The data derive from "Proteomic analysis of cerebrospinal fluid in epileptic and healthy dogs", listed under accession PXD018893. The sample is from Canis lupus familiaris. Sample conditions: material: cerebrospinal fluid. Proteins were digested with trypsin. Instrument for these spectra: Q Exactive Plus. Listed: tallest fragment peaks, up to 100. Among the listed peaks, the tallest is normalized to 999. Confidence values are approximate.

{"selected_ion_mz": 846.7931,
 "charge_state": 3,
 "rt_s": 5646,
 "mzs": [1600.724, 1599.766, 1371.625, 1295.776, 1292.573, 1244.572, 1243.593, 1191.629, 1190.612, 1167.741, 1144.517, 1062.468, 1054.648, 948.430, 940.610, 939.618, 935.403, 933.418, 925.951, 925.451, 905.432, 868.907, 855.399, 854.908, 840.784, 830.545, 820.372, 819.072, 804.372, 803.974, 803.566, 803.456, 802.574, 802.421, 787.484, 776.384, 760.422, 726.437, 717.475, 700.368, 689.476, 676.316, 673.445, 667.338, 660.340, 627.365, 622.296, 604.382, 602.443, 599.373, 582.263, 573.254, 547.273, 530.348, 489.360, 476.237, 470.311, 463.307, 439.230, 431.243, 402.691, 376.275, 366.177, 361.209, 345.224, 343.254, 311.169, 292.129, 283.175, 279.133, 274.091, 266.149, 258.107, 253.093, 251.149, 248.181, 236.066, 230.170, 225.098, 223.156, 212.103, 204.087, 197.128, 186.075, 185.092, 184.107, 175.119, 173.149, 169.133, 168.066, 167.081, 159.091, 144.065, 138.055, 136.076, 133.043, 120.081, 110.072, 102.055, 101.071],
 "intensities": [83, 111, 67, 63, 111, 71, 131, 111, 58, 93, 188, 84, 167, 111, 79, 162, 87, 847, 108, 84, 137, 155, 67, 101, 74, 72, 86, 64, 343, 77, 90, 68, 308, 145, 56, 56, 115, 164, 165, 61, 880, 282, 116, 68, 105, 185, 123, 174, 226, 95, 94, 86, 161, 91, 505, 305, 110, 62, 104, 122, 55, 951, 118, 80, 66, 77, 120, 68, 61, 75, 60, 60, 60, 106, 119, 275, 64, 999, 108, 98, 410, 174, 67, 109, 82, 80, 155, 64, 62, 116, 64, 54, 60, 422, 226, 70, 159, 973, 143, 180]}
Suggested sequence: [+229.1629]-MDAEQEPNVQLDHLSLLK[+229.1629] (near certain, 99%)
Modified residues: a TMT 6/10/11-plex tag on the N-terminus and a TMT 6/10/11-plex tag on K18 | Chemical formula: C105[13C]8H186N26[15N]2O35S | Theoretical neutral mass: 2537.3565 Da | Error: +0.4 ppm | Explained intensity: 62% | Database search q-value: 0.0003 | Protein: Nucleobindin-1 (NUCB1, A0A8C0N737) | Organism: Canis lupus | Measured neutral mass: 2537.357 Da | Order not fixed by the main ion series: P7-N8
Labelled peaks: 376.275 -> y1 +K[+229.1629], 489.360 -> y2 +L, 602.443 -> y3 +L, 689.476 -> y4 +S, 802.574 -> y5 +L, 939.618 -> y6 +H, 470.311 -> y6 2+, 1054.648 -> y7 +D, 1167.741 -> y8 +L, 1295.776 -> y9 +Q, 361.209 -> b1 +[+229.1629]-M, 476.237 -> b2 +D, 547.273 -> b3 +A, 676.316 -> b4 +E, 804.372 -> b5 +Q, 933.418 -> b6 +E, 1144.517 -> b8 +PN, 1243.593 -> b9 +V, 1371.625 -> b10 +Q, 1599.766 -> b12 +LD, 868.907 -> b13 2+ +H, 925.451 -> b14 2+ +L, 776.384 -> a5, 840.784 -> parent-H2O 3+, 184.107 -> int PN-CO, 212.103 -> int PN, 223.156 -> int HL-CO, 225.098 -> int DH-CO, 251.149 -> int HL, 253.093 -> int DH, 258.107 -> int EQ, 311.169 -> int PNV, 366.177 -> int LDH, 439.230 -> int PNVQ, 667.338 -> int PNVQLD, 101.071 -> immonium Q, 102.055 -> immonium E, 110.072 -> immonium H, 230.170 -> whole tag, 925.951 -> b14 2+ isotope